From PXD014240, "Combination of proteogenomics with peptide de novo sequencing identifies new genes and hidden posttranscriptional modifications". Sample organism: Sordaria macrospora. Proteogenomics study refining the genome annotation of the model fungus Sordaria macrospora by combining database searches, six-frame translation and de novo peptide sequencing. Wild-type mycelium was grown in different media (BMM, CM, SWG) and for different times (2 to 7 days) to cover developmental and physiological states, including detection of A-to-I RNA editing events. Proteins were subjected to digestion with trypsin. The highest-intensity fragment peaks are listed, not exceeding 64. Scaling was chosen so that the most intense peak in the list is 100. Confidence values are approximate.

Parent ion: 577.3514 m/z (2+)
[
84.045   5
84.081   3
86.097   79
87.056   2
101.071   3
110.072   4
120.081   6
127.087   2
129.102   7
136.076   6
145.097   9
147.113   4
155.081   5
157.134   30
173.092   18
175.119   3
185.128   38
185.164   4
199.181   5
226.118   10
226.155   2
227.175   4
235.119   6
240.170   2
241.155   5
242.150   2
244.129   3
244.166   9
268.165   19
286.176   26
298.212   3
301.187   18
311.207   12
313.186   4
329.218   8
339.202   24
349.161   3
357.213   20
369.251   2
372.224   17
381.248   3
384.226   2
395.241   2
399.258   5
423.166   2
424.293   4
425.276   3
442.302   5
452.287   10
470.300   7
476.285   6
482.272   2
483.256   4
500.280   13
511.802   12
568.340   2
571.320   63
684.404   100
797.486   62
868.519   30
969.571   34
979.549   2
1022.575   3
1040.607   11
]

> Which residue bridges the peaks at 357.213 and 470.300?
The match is leucine or isoleucine (L/I): gap 113.087, residue mass 113.084.

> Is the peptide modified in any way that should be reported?
No.

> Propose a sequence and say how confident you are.
  IATAILAQAGPK - 99%

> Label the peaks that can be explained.
y1 +K: 147.113
y2 +P: 244.166
y3 +G: 301.187
y4 +A: 372.224
y5 +Q: 500.280
y6 +A: 571.320
y7 +L: 684.404
y8 +I: 797.486
y9 +A: 868.519
y10 +T: 969.571
y11 +A: 1040.607
b2 +IA: 185.128
b3 +T: 286.176
b4 +A: 357.213
b5 +I: 470.300
y1-H2O: 129.102
y2-H2O: 226.155
y5-NH3: 483.256
y10-H2O^2: 476.285
y11-H2O^2: 511.802
b3-H2O: 268.165
b4-H2O: 339.202
b5-H2O: 452.287
a2: 157.134
a4: 329.218
a5: 442.302
p-H2O^2: 568.340
internal-GP-CO: 127.087
internal-AT-CO: 145.097
internal-GP: 155.081
internal-AT: 173.092
internal-IL-CO: 199.181
internal-AGP: 226.118
internal-IL: 227.175
internal-ATA: 244.129
internal-AIL: 298.212
internal-LAQ: 313.186
internal-AILA: 369.251
internal-LAQA: 384.226
internal-TAIL: 399.258
imm(Q-NH3): 84.045
imm(K-NH3): 84.081
imm(L/I): 86.097
imm(Q): 101.071

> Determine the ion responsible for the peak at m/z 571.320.
m/z 571.320 is due to y6, that is, the last 6 residues (AQAGPK), charge 1+.